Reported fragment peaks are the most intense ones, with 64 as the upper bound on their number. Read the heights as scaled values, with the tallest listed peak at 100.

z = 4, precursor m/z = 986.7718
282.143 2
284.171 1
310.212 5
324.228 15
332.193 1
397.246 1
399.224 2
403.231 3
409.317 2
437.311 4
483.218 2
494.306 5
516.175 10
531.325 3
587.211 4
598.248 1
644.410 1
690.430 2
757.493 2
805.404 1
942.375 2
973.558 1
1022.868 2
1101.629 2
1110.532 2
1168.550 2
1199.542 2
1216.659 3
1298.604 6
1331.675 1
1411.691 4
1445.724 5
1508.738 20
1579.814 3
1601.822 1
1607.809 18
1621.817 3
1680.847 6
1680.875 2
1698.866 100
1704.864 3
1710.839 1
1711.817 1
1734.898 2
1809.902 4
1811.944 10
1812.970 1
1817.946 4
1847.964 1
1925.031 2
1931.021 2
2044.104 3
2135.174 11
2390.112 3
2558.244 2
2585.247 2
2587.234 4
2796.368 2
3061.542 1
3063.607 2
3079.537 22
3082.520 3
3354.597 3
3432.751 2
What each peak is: 282.143 = b3-H2O+, 310.212 = int(PVI), 324.228 = int(PIL), 332.193 = y3+, 397.246 = int(PVIS), 399.224 = b4+, 403.231 = y4+, 437.311 = int(PILI), 483.218 = int(PGVND), 531.325 = y5+, 598.248 = int(PGVNDD), 644.410 = y6+, 757.493 = y7+, 973.558 = y9+, 1101.629 = y10+, 1216.659 = b12+, 1331.675 = y12+, 1445.724 = y13+, 1601.822 = y15+, 1680.847 = y16-H2O+, 1698.866 = y16+, 1710.839 = b16+, 1809.902 = b17+, 1811.944 = y17+, 1925.031 = y18+, 2135.174 = y20+, 3432.751 = y32+
Proposed sequence: TTPVISTAAAFRYESDVPILIPGVNDDQTDLLKAQGK
Confidence: 99%
Modifications: none
Calculated monoisotopic mass: 3943.0579 Da
Precursor mass error: +0.1 ppm
Bonds covered: 18 of 36
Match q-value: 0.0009
From protein: aspartate-semialdehyde dehydrogenase (asd, A0A060HJF8)
Position in protein: 105-141
Stretches of unproven order: T1-V4, S6-R12, Y13-D16, P18-I19, G23-V24, T29-D30, Q35-K37

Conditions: Taxonomy: Nitrososphaera viennensis EN76. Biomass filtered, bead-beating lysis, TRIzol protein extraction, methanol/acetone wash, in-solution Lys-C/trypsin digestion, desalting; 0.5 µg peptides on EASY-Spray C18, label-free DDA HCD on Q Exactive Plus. Experimental condition: strain: EN76; material: cells; treatment: copper limitation (TETA chelator); time: 13 days; extract: TRIzol protein extract. Digestion: trypsin. Tandem mass spectra were obtained on Q Exactive Plus. Fragments with a clear isotope pattern were recalculated as singly charged ions.